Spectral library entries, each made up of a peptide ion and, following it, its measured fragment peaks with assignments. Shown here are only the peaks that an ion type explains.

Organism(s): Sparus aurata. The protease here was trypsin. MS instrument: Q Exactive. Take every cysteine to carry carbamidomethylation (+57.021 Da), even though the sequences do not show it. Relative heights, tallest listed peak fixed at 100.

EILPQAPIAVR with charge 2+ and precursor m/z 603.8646
84.045	6	imm(E-H2O)
86.097	100	imm(L/I)
101.071	6	imm(Q)
102.055	6	a_1
169.096	2	internal AP
175.118	10	y_1
198.123	6	internal PQ-CO
215.138	45	a_2
225.123	5	b_2-H2O
226.118	23	internal PQ
243.133	38	b_2
297.155	14	internal PQA
417.744	6	y_8-NH3 2+
426.257	40	y_8 2+
482.799	4	y_9 2+
555.359	26	y_5
626.396	25	y_6
737.428	3	y_7-NH3
754.454	13	y_7
851.506	63	y_8
964.591	5	y_9
Confidence: 99%

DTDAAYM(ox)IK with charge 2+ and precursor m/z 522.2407
74.060	13	imm(T)
84.081	23	imm(K-NH3)
86.097	100	imm(L/I)
88.039	16	a_1
129.102	36	y_1-H2O
130.086	8	y_1-NH3
136.075	25	imm(Y)
147.112	15	y_1
189.086	36	a_2
199.070	31	b_2-H2O
217.081	19	b_2
260.195	5	y_2
270.107	13	internal TDA-H2O
288.117	7	internal TDA
314.096	7	b_3-H2O
332.107	5	b_3
570.292	5	y_4
577.331	4	y_5-CH4SO
641.331	6	y_5
648.368	4	y_6-CH4SO
712.364	4	y_6
763.393	5	y_7-CH4SO
827.395	14	y_7
Confidence: 99%